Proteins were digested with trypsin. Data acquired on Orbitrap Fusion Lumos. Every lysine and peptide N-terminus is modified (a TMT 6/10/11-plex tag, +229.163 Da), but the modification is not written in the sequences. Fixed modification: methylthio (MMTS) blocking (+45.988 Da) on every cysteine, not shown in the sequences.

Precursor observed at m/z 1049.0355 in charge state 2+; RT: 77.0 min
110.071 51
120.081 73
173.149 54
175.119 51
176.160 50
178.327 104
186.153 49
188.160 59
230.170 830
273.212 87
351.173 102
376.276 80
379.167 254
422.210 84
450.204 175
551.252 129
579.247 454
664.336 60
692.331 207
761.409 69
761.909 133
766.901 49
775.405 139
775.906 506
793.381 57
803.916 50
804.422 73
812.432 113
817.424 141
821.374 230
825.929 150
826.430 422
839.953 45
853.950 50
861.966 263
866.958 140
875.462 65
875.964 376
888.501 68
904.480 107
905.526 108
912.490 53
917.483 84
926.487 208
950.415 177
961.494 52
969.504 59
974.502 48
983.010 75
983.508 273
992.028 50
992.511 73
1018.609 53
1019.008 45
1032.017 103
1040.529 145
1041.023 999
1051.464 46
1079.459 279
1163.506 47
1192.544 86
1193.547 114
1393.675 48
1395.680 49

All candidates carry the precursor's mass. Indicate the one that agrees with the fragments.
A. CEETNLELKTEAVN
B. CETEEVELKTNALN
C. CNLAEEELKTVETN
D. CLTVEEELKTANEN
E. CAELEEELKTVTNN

E (CAELEEELKTVTNN). Matched b and y fragment ions: 2 for A, 2 for B, 2 for C, 2 for D and 14 for E.

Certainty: high
Matched peaks: 230.170: whole tag | 579.247: b3 | 1079.459: b7 | 379.167: b1 | 821.374: b5 | 692.331: b4 | 950.415: b6 | 450.204: b2 | 825.929: b10++ | 1040.529: prec-NH3++ | 775.405: b9++ | 551.252: a3 | 1193.547: b8 iso1 | 905.526: y6 | 351.173: a1 | 1192.544: b8 | 422.210: a2 | 983.010: b13++ | 888.501: y6-NH3 | 875.462: b11++ | 664.336: a4 | 793.381: a5 | 1018.609: y7 | 974.502: b13-NH3++ | 1051.464: a7